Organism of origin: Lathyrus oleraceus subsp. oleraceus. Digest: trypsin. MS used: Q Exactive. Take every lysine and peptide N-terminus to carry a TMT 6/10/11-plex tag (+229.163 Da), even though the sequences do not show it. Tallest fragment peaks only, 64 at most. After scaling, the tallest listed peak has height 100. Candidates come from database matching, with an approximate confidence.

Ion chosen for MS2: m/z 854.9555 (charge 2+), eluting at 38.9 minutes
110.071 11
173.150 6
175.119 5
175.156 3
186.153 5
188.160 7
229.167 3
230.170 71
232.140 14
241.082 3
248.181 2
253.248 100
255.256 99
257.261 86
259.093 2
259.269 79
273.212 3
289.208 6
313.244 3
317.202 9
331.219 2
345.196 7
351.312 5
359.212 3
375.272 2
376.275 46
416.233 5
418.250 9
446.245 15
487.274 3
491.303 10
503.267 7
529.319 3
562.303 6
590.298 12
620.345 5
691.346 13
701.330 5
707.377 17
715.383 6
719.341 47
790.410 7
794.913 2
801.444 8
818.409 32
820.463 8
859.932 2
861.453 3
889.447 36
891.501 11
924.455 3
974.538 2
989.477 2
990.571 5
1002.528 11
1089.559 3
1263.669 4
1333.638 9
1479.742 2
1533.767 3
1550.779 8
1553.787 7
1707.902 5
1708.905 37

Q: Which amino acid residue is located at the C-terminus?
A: Lysine (K).

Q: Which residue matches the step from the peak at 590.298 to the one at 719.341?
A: Between the peaks lies a gap of 129.043, matching glutamate (E), for which the residue mass is 129.043.

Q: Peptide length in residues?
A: Number of residues: 12.

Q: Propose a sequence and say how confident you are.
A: SEGSEVAISEDK
Certainty: almost certain

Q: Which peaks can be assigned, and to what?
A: 376.275: y1+, 491.303: y2+, 620.345: y3+, 707.377: y4+, 820.463: y5+, 891.501: y6+, 990.571: y7+, 1263.669: y10+, 317.202: b1+, 446.245: b2+, 503.267: b3+, 590.298: b4+, 719.341: b5+, 818.409: b6+, 889.447: b7+, 1002.528: b8+, 1089.559: b9+, 1333.638: b11+, 487.274: y7-NH3++, 701.330: b5-H2O+, 289.208: a1+, 418.250: a2+, 562.303: a4+, 691.346: a5+, 790.410: a6+, 861.453: a7+, 974.538: a8+, 1708.905: precursor+, 230.170: whole tag

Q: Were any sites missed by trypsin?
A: None present.

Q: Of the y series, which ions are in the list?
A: y1, y2, y3, y4, y5, y6, y7 and y10.

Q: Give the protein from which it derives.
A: SHSP domain-containing protein (KIW84_077034, A0A9D4VZS2, Pisum sativum), residues 47 to 58.